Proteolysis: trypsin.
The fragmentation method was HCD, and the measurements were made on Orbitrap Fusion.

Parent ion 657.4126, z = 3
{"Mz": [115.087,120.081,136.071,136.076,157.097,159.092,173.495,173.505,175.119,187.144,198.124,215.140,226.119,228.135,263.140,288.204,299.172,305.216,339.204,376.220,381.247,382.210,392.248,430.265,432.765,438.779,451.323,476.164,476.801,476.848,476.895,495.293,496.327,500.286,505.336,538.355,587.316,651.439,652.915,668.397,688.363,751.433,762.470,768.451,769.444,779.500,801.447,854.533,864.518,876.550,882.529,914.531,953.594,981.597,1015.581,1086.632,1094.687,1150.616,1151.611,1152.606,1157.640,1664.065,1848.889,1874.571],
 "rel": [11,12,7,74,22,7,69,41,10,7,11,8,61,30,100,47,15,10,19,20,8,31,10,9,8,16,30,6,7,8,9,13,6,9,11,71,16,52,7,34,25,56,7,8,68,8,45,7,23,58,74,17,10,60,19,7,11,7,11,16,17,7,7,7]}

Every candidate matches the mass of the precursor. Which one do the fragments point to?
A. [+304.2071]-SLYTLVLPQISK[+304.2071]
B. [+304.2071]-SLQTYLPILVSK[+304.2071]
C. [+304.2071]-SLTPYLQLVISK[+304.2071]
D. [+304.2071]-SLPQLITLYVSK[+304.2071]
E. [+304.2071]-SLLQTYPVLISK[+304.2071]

A, [+304.2071]-SLYTLVLPQISK[+304.2071]. Number of matched b and y ions: 13 for A, 4 for B, 6 for C, 4 for D and 5 for E.

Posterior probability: 99%
Ions assigned: 451.32: y1, 538.36: y2, 651.44: y3, 779.50: y4, 876.55: y5, 438.78: y5(2+), 392.25: b1, 505.34: b2, 668.40: b3, 769.44: b4, 882.53: b5, 981.60: b6, 1094.69: b7, 762.47: y4-17, 381.25: y4-18(2+), 430.27: y5-17(2+), 751.43: b4-18, 864.52: b5-18, 854.53: a5, 187.14: internal-TL-28, 198.12: internal-PQ-28, 215.14: internal-TL, 226.12: internal-PQ, 339.20: internal-LPQ, 136.08: immonium Y, 305.22: whole tag